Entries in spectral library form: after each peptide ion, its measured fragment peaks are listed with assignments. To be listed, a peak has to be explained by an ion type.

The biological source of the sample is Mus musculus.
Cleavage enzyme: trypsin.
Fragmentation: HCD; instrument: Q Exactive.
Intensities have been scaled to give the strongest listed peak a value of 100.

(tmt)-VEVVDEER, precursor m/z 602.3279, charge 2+
- 102.055 ... 11 E immonium
- 112.087 ... 12 R-NH3 immonium
- 157.108 ... 4 y1-H2O+
- 158.093 ... 24 y1-NH3+
- 175.119 ... 100 y1+
- 201.123 ... 2 internal EV-CO
- 215.103 ... 4 internal VD
- 217.082 ... 2 internal DE-CO
- 229.119 ... 5 internal EV
- 230.170 ... 88 cleaved tag
- 241.082 ... 2 internal EE-H2O
- 245.077 ... 7 internal DE
- 259.093 ... 2 internal EE
- 286.151 ... 6 y2-H2O+
- 287.136 ... 11 y2-NH3+
- 301.244 ... 26 a1+
- 304.162 ... 88 y2+
- 329.239 ... 27 b1+
- 374.120 ... 5 internal DEE
- 415.194 ... 8 y3-H2O+
- 416.177 ... 2 y3-NH3+
- 430.287 ... 12 a2+
- 433.204 ... 54 y3+
- 458.282 ... 56 b2+
- 473.190 ... 2 internal VDEE
- 529.355 ... 12 a3+
- 531.205 ... 4 y4-NH3+
- 548.231 ... 5 y4+
- 557.350 ... 44 b3+
- 628.426 ... 2 a4+
- 647.299 ... 2 y5+
- 656.419 ... 22 b4+
- 746.365 ... 10 y6+
- 771.446 ... 55 b5+
- 857.397 ... 2 y7-H2O+
- 872.489 ... 5 a6+
- 875.412 ... 9 y7+
- 900.487 ... 21 b6+
Est. probability: 99%

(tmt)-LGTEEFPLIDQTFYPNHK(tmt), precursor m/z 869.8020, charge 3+
- 101.072 ... 5 Q immonium
- 102.055 ... 3 E immonium
- 110.072 ... 29 H immonium
- 120.081 ... 63 F immonium
- 136.076 ... 17 Y immonium
- 183.149 ... 23 internal PL-CO
- 184.109 ... 3 internal PN-CO
- 201.123 ... 2 internal ID-CO
- 211.145 ... 24 internal PL
- 212.103 ... 13 internal PN
- 221.129 ... 7 internal TF-CO
- 229.118 ... 2 internal ID
- 230.171 ... 100 cleaved tag
- 244.093 ... 9 internal DQ
- 249.124 ... 2 internal TF
- 257.172 ... 21 y2++
- 314.193 ... 6 y3++
- 315.260 ... 8 a1+
- 324.228 ... 3 internal PLI
- 327.130 ... 16 internal DQT-H2O
- 343.255 ... 10 b1+
- 345.142 ... 7 internal DQT
- 349.163 ... 3 internal PNH
- 354.204 ... 12 y4-NH3++
- 362.720 ... 15 y4++
- 376.276 ... 83 y1+
- 400.276 ... 3 b2+
- 439.255 ... 14 internal PLID
- 444.252 ... 2 y5++
- 473.330 ... 5 a3+
- 495.322 ... 2 y2-H2O+
- 501.323 ... 10 b3+
- 513.336 ... 46 y2+
- 567.311 ... 5 internal PLIDQ
- 602.373 ... 2 a4+
- 610.352 ... 7 y3-NH3+
- 627.377 ... 16 y3+
- 630.365 ... 27 b4+
- 706.421 ... 2 y4-H2O+
- 707.405 ... 10 y4-NH3+
- 724.432 ... 69 y4+
- 731.415 ... 12 a5+
- 759.409 ... 66 b5+
- 878.484 ... 22 a6+
- 887.493 ... 14 y5+
- 906.478 ... 87 b6+
- 1003.530 ... 8 b7+
- 1034.560 ... 8 y6+
- 1088.620 ... 3 a8+
- 1116.618 ... 24 b8+
- 1135.607 ... 3 y7+
- 1229.700 ... 9 b9+
- 1344.721 ... 5 b10+
- 1345.726 ... 5 b10+ isotope
Est. probability: 99%

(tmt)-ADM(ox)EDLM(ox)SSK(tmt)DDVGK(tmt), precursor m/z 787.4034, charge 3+
- 230.171 ... 100 cleaved tag
- 273.212 ... 14 a1+
- 301.207 ... 15 b1+
- 376.276 ... 37 y1+
- 388.240 ... 14 a2+
- 416.234 ... 54 b2+
- 433.298 ... 23 y2+
- 499.272 ... 5 b3-CH4SO+
- 532.366 ... 49 y3+
- 560.342 ... 4 y6++
- 603.859 ... 10 y7++
- 628.317 ... 9 b4-CH4SO+
- 647.393 ... 12 y4+
- 743.341 ... 47 b5-CH4SO+
- 762.417 ... 10 y5+
- 766.071 ... 11 precursor-CH4SO+++
- 807.337 ... 4 b5+
- 856.420 ... 3 b6-CH4SO+
Est. probability: 99%

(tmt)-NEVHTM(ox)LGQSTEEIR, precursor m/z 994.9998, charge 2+
- 110.072 ... 4 H immonium
- 175.119 ... 37 y1+
- 230.171 ... 40 cleaved tag
- 237.134 ... 3 internal VH
- 271.177 ... 4 y2-NH3+
- 288.204 ... 39 y2+
- 316.218 ... 9 a1+
- 344.213 ... 42 b1+
- 360.140 ... 3 internal TEE
- 445.262 ... 31 a2+
- 473.257 ... 100 b2+
- 544.331 ... 27 a3+
- 546.288 ... 4 y4+
- 555.296 ... 4 b3-NH3+
- 572.326 ... 44 b3+
- 647.335 ... 3 y5+
- 681.389 ... 11 a4+
- 709.382 ... 22 b4+
- 734.364 ... 4 y6+
- 893.471 ... 4 b6-CH4SO+
- 919.445 ... 16 y8+
- 963.000 ... 52 precursor-CH4SO++
- 963.501 ... 70 precursor-CH4SO++ isotope
- 1032.533 ... 4 y9+
- 1115.573 ... 6 y10-CH4SO+
- 1191.633 ... 3 b9-CH4SO+
- 1353.675 ... 14 y12-CH4SO+
Est. probability: 99%